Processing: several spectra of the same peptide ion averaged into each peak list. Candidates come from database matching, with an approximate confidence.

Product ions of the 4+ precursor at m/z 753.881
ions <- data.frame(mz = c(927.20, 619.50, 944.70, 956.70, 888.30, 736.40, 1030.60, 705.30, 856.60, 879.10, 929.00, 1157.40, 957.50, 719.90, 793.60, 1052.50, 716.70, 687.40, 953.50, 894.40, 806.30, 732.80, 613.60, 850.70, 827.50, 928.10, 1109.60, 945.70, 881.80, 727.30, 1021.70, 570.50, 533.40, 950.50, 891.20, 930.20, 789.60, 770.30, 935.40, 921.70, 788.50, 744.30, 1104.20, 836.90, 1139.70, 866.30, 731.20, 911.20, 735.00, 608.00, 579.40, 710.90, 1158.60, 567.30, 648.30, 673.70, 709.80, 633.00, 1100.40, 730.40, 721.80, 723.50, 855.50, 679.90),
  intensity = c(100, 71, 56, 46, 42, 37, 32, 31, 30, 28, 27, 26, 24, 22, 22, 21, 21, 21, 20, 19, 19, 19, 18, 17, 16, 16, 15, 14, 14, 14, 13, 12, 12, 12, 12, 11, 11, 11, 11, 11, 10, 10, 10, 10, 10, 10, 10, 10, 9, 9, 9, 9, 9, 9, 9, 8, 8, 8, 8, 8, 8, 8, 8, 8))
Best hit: AHQIFAHTAFSNLFGNVGFFTGDSIVSK (very high)
Modified residues: none
Formula: C140H202N36O39
Monoisotopic mass: 3011.4930 Da
Explained intensity: 53%
Cleavages seen: 13 of 27
Protein match: Probable mannosyl-oligosaccharide glucosidase (SPAC6G10.09, O14255)
Location: 332-359
Protein's organism: Schizosaccharomyces pombe
Order not shown by the fragments: A1-F10, S11-L13, G15-N16, I25-V26, S27-K28
Peak annotations: 533.40 = y5 | 648.30 = y6 | 705.30 = y7 | 806.30 = y8 | 953.50 = y9 | 1100.40 = y10 | 1157.40 = y11 | 944.70 = y18(2+) | 719.90 = b13(2+) | 793.60 = b14(2+) | 879.10 = b16(2+) | 619.50 = b17(3+) | 956.70 = b18(2+) | 1030.60 = b19(2+) | 1104.20 = b20(2+) | 736.40 = b20(3+) | 856.60 = b24(3+) | 927.20 = b26(3+) | 888.30 = b8-H2O or b25-H2O(3+) | 1158.60 = y11 isotope

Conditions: Sample species: Schizosaccharomyces pombe. The method of fragmentation was CID. Fragment m/z values are accurate only to about 0.5.